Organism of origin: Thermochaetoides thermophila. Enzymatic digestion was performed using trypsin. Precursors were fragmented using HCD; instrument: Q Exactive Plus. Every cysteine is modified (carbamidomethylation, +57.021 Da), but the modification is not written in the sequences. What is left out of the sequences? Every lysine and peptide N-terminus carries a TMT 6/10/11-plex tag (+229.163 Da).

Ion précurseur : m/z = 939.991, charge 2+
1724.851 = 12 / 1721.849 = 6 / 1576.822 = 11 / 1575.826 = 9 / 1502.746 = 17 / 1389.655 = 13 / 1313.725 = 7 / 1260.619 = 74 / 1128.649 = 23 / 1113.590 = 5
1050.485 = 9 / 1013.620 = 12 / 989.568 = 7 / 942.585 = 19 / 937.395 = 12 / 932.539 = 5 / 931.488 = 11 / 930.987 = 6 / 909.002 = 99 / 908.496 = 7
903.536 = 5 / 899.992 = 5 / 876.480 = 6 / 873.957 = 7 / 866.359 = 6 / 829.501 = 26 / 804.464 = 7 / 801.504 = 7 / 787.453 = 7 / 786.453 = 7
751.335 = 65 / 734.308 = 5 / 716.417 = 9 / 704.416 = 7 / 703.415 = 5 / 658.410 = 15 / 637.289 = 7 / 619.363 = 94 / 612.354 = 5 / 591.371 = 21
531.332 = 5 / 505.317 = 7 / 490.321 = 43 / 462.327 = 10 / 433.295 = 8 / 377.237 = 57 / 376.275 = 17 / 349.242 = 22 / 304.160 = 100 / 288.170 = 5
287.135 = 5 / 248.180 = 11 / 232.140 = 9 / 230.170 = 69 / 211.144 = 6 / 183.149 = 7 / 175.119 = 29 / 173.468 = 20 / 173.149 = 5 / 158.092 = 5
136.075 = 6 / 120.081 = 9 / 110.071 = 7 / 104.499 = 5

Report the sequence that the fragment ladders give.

Precursor m/z 939.991 at 2+ works out to 1877.967 Da neutral mass.

y ladder, starting at 19.018 for water plus a proton, read from the C-terminus:
y1 175.119: +156.101 = R
y2 304.160: +129.041 = E
y 637.289: +333.129 = maybe F + W, or M(+15.99) + W; order not shown
y 751.335: +114.046 = N
y 866.359: +115.024 = D
y 937.395: +71.036 = A
y 1050.485: +113.090 = L/I
y 1260.619: +210.134 = maybe L/I + P; order not shown
y 1389.655: +129.036 = E
y 1502.746: +113.091 = L/I
Whole peptide (MH+) minus the last y ion: 376.23 = F with the terminal +229.16

b series from the N-terminal end, starting value H+ (1.007):
b1 377.237: +376.230 = F with the terminal +229.16
b2 490.321: +113.084 = L/I
b3 619.363: +129.042 = E
b4 716.417: +97.054 = P
b5 829.501: +113.084 = L/I
b6 942.585: +113.084 = L/I
b7 1013.620: +71.035 = A
b8 1128.649: +115.029 = D
b10 1313.725: +185.076 = maybe A + N, or G + Q; order not shown
b12 1575.826: +262.101 = maybe D + F; order not shown
Interval from the last b ion to the full peptide (MH+ less H2O): 285.14 = maybe E + R, or V + W; order not shown

From b 1313.725, y 637.289 and the neutral mass: 71.03 = A

So far the sequence reads FLEPLLADNA<gap 262.101>ER, with masses in place of the unread parts. Each L may be isoleucine.

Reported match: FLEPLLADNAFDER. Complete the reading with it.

FD accounts for the 262.101 gap (calc. 262.095).
Whole peptide: calculated 1877.973 Da, measured 1877.967.

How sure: 0.99
Marked peaks: 175.119 y1, 304.160 y2, 637.289 y5, 751.335 y6, 866.359 y7, 937.395 y8, 1050.485 y9, 1260.619 y11, 1389.655 y12, 1502.746 y13, 377.237 b1, 490.321 b2, 619.363 b3, 716.417 b4, 829.501 b5, 942.585 b6, 1013.620 b7, 1128.649 b8, 1313.725 b10, 1575.826 b12, 158.092 y1-NH3, 287.135 y2-NH3, 734.308 y6-NH3, 349.242 a1, 462.327 a2, 591.371 a3, 801.504 a5, 930.987 precursor-H2O^2, 183.149 int PL-CO, 211.144 int PL, 120.081 F immonium, 230.170 cleaved tag, 931.488 precursor-H2O^2 iso1, 1576.822 b12 iso1